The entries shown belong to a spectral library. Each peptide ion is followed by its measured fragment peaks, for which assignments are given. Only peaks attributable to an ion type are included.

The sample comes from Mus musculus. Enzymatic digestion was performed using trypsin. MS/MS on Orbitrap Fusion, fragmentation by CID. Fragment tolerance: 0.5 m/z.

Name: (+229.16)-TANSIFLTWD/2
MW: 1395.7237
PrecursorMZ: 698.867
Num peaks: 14
303.23 17 a1
320.21 37 y2
421.33 28 y3
534.26 12 y4
603.40 4 b4
681.40 33 y5
682.55 7 y5 13C
689.97 19 p-H2O 2+
716.51 47 b5
863.54 24 b6
864.52 2 b6 13C
976.64 68 b7
1077.74 100 b8
1078.60 6 b8 13C
Certainty: firm